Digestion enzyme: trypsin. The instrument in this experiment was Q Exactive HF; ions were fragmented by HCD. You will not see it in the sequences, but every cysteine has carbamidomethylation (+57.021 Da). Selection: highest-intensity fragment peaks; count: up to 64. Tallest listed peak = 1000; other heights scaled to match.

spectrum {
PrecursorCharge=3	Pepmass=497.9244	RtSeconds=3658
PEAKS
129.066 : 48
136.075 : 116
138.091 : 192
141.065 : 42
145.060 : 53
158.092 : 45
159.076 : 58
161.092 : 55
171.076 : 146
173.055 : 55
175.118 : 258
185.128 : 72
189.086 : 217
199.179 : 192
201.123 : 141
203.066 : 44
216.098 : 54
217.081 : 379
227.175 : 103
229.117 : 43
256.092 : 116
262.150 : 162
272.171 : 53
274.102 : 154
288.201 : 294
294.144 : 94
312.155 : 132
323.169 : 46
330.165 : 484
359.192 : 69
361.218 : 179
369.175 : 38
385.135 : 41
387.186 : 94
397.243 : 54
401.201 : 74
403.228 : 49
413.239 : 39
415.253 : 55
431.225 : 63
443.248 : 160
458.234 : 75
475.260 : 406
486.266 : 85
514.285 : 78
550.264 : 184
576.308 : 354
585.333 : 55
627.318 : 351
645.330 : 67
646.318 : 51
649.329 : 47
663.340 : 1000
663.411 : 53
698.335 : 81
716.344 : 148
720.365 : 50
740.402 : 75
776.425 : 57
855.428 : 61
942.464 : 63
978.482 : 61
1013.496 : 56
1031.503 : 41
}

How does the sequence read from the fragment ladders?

Neutral precursor mass: 1490.751 Da, from m/z 497.9244 at charge 3+.

Stepping through the y ions from the C-terminus, beginning from water plus a proton (19.018):
y1 175.118: +156.100 = R
y2 262.150: +87.032 = S
y3 361.218: +99.068 = V
y4 475.260: +114.042 = N
y5 576.308: +101.048 = T
y6 663.340: +87.032 = S
y7 776.425: +113.085 = L/I
y9 978.482: +202.057 = a gap that may be D + S (this step gives no order)
From the last y ion to the intact peptide (MH+): 513.28 = an unassigned stretch

b series (read from the N-terminus; start 1.007, a proton):
b2 217.081: +216.074 = a gap that may be D + T, or E + S (this step gives no order)
b3 330.165: +113.084 = L/I
b4 443.248: +113.083 = L/I
b5 514.285: +71.037 = A
b7 716.344: +202.059 = a gap that may be A + M, or D + S (this step gives no order)

These steps get as far as [216.074]LLA[202.059]LSTNVSR, leaving the gaps open. Leu and Ile weigh the same, so both are written L.

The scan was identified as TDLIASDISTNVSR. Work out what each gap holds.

216.074 = TD (calculated 216.075)
202.059 = SD (calculated 202.059)
The whole peptide comes to 1490.758 Da, against 1490.751 measured.

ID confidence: 0.99
Identified fragments:
175.118  y1
262.150  y2
361.218  y3
475.260  y4
576.308  y5
663.340  y6
776.425  y7
978.482  y9
217.081  b2
330.165  b3
443.248  b4
514.285  b5
716.344  b7
158.092  y1-NH3
458.234  y4-NH3
645.330  y6-H2O
646.318  y6-NH3
323.169  y6-H2O++
1031.503  y10-H2O
312.155  b3-H2O
698.335  b7-H2O
189.086  a2
415.253  a4
141.065  AS-H2O internal
159.076  AS internal
185.128  IA internal
199.179  LI-CO internal
201.123  IS internal
203.066  SD internal
216.098  TN internal
227.175  LI internal
229.117  DL internal
256.092  ASD-H2O internal
274.102  ASD internal
387.186  IASD internal
413.239  DLIA internal